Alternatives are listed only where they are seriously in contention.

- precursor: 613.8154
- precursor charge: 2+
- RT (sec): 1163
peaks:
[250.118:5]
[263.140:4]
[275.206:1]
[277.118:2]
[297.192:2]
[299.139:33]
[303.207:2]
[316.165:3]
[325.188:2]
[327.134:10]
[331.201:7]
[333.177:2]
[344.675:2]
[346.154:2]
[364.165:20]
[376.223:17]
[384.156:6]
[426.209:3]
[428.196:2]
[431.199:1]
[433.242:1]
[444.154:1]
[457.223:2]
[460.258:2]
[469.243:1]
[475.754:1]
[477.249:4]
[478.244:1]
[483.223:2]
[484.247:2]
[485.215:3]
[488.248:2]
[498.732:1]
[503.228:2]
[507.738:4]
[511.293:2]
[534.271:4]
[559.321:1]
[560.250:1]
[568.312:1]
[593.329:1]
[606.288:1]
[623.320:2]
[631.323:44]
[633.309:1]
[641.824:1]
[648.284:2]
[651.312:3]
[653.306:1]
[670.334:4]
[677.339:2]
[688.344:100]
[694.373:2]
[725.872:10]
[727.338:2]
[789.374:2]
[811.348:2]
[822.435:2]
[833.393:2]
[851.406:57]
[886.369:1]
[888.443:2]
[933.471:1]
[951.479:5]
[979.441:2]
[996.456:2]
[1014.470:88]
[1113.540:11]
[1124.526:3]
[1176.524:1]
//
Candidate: IVYYGPGLC[Carbamidomethyl]GK
P(correct): 99%
Other possibilities: n/a
Modifications: carbamidomethylation on C9; Elemental formula: C57H87N13O15S; Calculated monoisotopic mass: 1225.6165 Da; Bonds covered: 8 of 10; Observed mass: 1225.616 Da; Stretches of unproven order: C9-K11
Fragment annotation:
y7: 688.344
y9: 1014.470
y8: 851.406
y6: 631.323
internal YY-CO: 299.139
y3: 364.165
b3: 376.223
y10: 1113.540
internal YY: 327.134
internal YYG: 384.156
y4: 477.249
y5: 534.271
internal VY: 263.140
y9 2+: 507.738
y8 2+: 426.209
y6 2+: 316.165
internal PGLC[Carbamidomethyl]G: 485.215
y7 2+: 344.675
internal PGLC[Carbamidomethyl]: 428.196
y3-H2O: 346.154
internal VYYG: 483.223
internal GPGL: 325.188
Probable co-eluting peptide: NYEQTFLGEK, 2+, precursor 614.80. Ions: y3 333.177, y5 593.329, y6 694.373, y7 822.435, y8 951.479

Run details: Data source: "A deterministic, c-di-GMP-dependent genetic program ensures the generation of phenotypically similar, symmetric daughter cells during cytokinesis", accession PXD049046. The sample is from Myxococcus xanthus. Recorded for this sample: material: cells; treatment: biotin 100 µM and cephalexin 35 µg/ml; time: 4 h; medium: 1% CTT liquid medium; extract: streptavidin enrichment of biotinylated proteins, on-bead tryptic digest. The peptides result from digestion with trypsin. The instrument in this experiment was Orbitrap Exploris 480; ions were fragmented by HCD.